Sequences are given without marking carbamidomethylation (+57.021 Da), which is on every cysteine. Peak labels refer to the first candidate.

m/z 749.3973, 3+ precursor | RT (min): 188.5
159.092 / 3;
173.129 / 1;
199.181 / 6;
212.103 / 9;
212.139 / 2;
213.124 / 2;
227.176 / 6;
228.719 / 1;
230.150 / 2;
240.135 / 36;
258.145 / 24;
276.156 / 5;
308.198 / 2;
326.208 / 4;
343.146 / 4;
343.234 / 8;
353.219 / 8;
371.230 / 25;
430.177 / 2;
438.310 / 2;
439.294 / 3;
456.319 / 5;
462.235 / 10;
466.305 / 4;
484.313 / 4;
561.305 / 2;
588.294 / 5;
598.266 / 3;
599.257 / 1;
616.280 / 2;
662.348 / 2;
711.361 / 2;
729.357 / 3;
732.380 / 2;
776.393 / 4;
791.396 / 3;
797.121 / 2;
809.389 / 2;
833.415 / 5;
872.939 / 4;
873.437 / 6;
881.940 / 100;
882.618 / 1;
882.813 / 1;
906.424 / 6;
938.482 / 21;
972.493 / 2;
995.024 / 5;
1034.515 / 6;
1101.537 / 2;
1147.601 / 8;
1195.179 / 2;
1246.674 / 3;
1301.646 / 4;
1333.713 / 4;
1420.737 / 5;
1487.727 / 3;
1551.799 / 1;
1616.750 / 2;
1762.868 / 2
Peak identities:
276.156: y2 +EK
462.235: y3 +W
561.305: y4 +V
662.348: y5 +T
791.396: y6 +E
906.424: y7 +D
1034.515: y8 +K
1147.601: y9 +L
1246.674: y10 +V
1333.713: y11 +S
1420.737: y12 +S
776.393: y13(2+) +M
833.415: y14(2+) +N
1762.868: y15 +P
881.940: y15(2+)
938.482: y16(2+) +I
995.024: y17(2+) +L
258.145: b3 +GSI
371.230: b4 +L
484.313: b5 +I
872.939: y15-H2O(2+)
240.135: b3-H2O
353.219: b4-H2O
466.305: b5-H2O
230.150: a3
343.234: a4
456.319: a5
199.181: internal-IL-CO
212.103: internal-PN
227.176: internal-IL
343.146: internal-PNM
430.177: internal-PNMS
616.280: internal-PNMSSV
159.092: imm. W
873.437: y15-H2O(2+) iso1
Assignment: GSILIPNMSSVLKDETVWEK
Confidence in the match: 99%
Lower-ranked matches: -
Calculated mass: 2245.1664 Da
Precursor error: +1.6 ppm
Intensity explained: 86%
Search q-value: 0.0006
Source protein: Cytochrome P450 2D10 (Cyp2d10, P24456)
Position in protein: 395-414
Precursor neutral mass: 2245.170 Da

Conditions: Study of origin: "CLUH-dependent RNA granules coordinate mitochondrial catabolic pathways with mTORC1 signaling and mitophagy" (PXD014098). Species sampled: Mus musculus. Conditions of this sample: material: primary hepatocytes; genotype: liver-specific Cluh knockout. Digestion enzyme: trypsin. Run on Q Exactive, fragmented with HCD.